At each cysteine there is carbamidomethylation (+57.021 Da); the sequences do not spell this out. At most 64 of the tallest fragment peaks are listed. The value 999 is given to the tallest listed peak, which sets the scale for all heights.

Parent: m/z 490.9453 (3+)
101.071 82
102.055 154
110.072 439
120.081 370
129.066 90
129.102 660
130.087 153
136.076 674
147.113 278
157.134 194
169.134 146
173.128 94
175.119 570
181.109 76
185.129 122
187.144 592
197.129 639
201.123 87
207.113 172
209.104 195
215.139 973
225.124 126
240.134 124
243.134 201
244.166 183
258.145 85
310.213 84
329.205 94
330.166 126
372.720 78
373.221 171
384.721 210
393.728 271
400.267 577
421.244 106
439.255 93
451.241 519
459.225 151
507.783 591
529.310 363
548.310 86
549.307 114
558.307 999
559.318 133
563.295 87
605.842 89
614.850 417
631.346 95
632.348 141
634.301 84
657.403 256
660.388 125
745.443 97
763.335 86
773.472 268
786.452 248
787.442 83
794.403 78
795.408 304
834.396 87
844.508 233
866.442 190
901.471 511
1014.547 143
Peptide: ELLTLDEKEPKR, probability 99%
Mods: none
Formula: C64H111N17O22
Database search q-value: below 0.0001
Source protein: Small ribosomal subunit protein uS4 (DPMN_034282, A0A9D4M6J5)
Position in protein: 59-70
Neutral mass: 1469.814 Da
Residues the ladder does not order: E1-L2, P10-K11
What each peak is:
101.071 82 unassigned
102.055 154 a1
110.072 439 unassigned
120.081 370 unassigned
129.066 90 unassigned
129.102 660 unassigned
130.087 153 unassigned
136.076 674 unassigned
147.113 278 unassigned
157.134 194 unassigned
169.134 146 unassigned
173.128 94 unassigned
175.119 570 y1
181.109 76 unassigned
185.129 122 unassigned
187.144 592 unassigned
197.129 639 unassigned
201.123 87 unassigned
207.113 172 unassigned
209.104 195 unassigned
215.139 973 a2
225.124 126 b2-H2O
240.134 124 int EK-H2O
243.134 201 b2
244.166 183 unassigned
258.145 85 int EK
310.213 84 unassigned
329.205 94 y5++
330.166 126 int TLD
372.720 78 unassigned
373.221 171 unassigned
384.721 210 y6-H2O++
393.728 271 y6++
400.267 577 y3
421.244 106 unassigned
439.255 93 b4-H2O
451.241 519 y7++
459.225 151 unassigned
507.783 591 y8++
529.310 363 y4
548.310 86 unassigned
549.307 114 y9-H2O++
558.307 999 y9++
559.318 133 unassigned
563.295 87 unassigned
605.842 89 y10-H2O++
614.850 417 y10++
631.346 95 unassigned
632.348 141 unassigned
634.301 84 unassigned
657.403 256 y5
660.388 125 unassigned
745.443 97 unassigned
763.335 86 unassigned
773.472 268 unassigned
786.452 248 y6
787.442 83 unassigned
794.403 78 unassigned
795.408 304 unassigned
834.396 87 unassigned
844.508 233 unassigned
866.442 190 unassigned
901.471 511 y7
1014.547 143 unassigned

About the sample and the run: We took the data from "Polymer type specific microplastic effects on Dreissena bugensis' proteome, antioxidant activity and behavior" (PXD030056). The sample material stems from Dreissena rostriformis bugensis. Sample conditions: material: digestive gland. The sample was digested using trypsin. Recorded on Q Exactive HF-X.